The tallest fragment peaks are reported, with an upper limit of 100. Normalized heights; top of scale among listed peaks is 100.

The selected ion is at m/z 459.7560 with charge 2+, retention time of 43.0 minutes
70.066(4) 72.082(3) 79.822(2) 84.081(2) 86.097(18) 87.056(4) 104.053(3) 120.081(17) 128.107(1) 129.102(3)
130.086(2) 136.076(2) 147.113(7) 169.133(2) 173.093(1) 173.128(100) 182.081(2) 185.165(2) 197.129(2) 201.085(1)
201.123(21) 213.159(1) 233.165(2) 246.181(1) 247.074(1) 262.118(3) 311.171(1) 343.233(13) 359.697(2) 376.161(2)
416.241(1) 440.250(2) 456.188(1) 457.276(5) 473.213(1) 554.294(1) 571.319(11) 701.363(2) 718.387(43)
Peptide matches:
1. SLFNNPVK	very strong
Mods: none | Formula: C42H67N11O12 | Cleavages seen: 7 of 7
Peak assignments: 70.07 (immonium P), 72.08 (immonium V), 84.08 (immonium K-NH3), 86.10 (immonium L/I), 87.06 (immonium N), 120.08 (immonium F), 129.10 (y1-H2O), 130.09 (y1-NH3), 147.11 (y1), 169.13 (int. PV-CO), 173.13 (a2), 197.13 (int. PV), 201.12 (b2), 246.18 (y2), 262.12 (int. FN), 311.17 (int. NPV), 343.23 (y3), 359.70 (y6++), 376.16 (int. FNN), 416.24 (y7++), 440.25 (y4-NH3), 457.28 (y4), 473.21 (int. FNNP), 554.29 (y5-NH3), 571.32 (y5), 701.36 (y6-NH3), 718.39 (y6)

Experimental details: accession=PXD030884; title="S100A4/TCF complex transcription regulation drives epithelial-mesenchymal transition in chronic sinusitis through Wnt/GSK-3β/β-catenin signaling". Taxon: Homo sapiens. Conditions of this sample: material: nasal mucosa tissue; clinical group: chronic rhinosinusitis. The enzyme used for digestion was trypsin. Spectra from Q Exactive HF, fragmentation method HCD.